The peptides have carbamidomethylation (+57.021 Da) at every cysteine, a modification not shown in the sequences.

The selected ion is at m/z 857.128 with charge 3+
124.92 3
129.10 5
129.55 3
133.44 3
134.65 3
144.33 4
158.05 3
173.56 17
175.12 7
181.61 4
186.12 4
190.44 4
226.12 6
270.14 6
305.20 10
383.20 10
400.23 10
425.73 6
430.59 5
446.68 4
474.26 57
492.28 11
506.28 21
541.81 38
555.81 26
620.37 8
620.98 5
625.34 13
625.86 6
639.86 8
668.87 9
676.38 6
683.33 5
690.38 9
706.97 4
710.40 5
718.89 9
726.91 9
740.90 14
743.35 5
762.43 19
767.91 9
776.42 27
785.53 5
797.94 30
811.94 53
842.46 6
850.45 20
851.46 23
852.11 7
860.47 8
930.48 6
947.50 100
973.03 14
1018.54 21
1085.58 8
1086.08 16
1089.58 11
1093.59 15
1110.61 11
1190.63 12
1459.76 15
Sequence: RRQPVPGGYVPATTAAPPQPQPQR
Certainty: good
Molecular formula: C113H181N37O32; Calculated mass: 2568.3673 Da; Explained intensity: 70%; Backbone bonds with an ion: 11 of 23; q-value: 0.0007; Order not fixed by the main ion series: R1-Y9, P11-A12, P18-Q19, P20-Q21, P22-Q23
Annotation: 175.12 y1, 400.23 y3, 625.34 y5, 850.45 y7, 425.73 y7^2, 947.50 y8, 474.26 y8^2, 1018.54 y9, 1089.58 y10, 1190.63 y11, 1459.76 y14, 506.28 b9^2, 1110.61 b10, 555.81 b10^2, 639.86 b12^2, 690.38 b13^2, 740.90 b14^2, 776.42 b15^2, 811.94 b16^2, 860.47 b17^2, 973.03 b19^2, 1085.58 b21^2, 383.20 y3-17, 930.48 y8-17, 620.37 b5-17, 1093.59 b10-17, 767.91 b15-17^2, 851.46 prec-17^3, 226.12 internal-QP, 270.14 internal-PAT, 1086.08 b21^2 M+1

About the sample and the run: Digestion was done with trypsin. Analysis was carried out on Orbitrap Fusion.